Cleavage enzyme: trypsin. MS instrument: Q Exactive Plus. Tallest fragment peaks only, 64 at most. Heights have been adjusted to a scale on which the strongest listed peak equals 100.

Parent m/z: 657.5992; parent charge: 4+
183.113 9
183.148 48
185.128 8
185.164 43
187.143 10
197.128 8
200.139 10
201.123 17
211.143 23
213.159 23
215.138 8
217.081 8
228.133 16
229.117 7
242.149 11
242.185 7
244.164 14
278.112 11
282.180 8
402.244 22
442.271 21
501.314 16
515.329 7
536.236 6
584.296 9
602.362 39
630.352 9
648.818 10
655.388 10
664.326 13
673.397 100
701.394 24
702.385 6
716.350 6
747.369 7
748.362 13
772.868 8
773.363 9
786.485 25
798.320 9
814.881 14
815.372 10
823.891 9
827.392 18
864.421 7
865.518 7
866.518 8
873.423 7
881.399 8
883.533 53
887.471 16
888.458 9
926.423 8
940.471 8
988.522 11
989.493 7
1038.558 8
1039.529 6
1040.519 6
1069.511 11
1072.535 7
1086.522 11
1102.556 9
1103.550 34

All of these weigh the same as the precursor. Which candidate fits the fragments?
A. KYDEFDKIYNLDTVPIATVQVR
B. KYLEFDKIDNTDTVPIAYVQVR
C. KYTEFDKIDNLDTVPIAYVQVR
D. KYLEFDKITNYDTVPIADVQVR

A.

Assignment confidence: 99%
Fragment matches:
y6	673.40
y8	883.53
y5	602.36
y7	786.49
y3	402.24
y8^2	442.27
y4	501.31
b13-17^2	814.88
y6-18	655.39
b6	798.32
b12^2 iso1	773.36
b7	926.42
b12^2	772.87
int. PIA	282.18
y8-17	866.52
b14-17^2	864.42
y8-18	865.52
b4	536.24